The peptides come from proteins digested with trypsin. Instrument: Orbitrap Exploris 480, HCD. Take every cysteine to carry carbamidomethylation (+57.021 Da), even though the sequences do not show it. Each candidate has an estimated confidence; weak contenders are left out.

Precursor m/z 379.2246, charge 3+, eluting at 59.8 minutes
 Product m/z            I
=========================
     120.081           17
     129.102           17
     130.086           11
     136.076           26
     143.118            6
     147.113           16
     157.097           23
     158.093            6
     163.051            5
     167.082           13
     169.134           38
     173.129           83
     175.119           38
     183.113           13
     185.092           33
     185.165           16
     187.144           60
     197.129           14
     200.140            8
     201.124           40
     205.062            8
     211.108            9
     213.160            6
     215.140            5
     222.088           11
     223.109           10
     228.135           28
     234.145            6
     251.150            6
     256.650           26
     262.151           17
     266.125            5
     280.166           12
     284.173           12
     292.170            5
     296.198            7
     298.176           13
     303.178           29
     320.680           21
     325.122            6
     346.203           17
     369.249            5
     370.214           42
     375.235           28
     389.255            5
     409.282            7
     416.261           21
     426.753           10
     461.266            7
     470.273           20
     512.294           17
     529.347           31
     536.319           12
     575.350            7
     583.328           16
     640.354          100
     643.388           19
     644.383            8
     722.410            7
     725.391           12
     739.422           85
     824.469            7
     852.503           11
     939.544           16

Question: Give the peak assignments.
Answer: 175.119 -> y1 +R, 262.151 -> y2 +S, 375.235 -> y3 +L, 512.294 -> y4 +H, 256.650 -> y4^2+, 583.328 -> y5 +A, 292.170 -> y5^2+, 640.354 -> y6 +G, 320.680 -> y6^2+, 739.422 -> y7 +V, 370.214 -> y7^2+, 852.503 -> y8 +I, 426.753 -> y8^2+, 939.544 -> y9 +S, 470.273 -> y9^2+, 346.203 -> y10^3+ +P, 197.129 -> b2 +VP, 158.093 -> y1-NH3, 461.266 -> y9-H2O^2+, 169.134 -> a2, 129.102 -> int VG-CO, 157.097 -> int VG, 167.082 -> int PS-H2O, 173.129 -> int SI-CO, 183.113 -> int SI-H2O, 185.092 -> int PS, 185.165 -> int IV-CO, 201.124 -> int SI, 213.160 -> int IV, 228.135 -> int VGA, 251.150 -> int HL, 266.125 -> int GAH, 280.166 -> int PSI-H2O, 298.176 -> int PSI

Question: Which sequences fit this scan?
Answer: VPSIVGAHLSR (confidence 99%)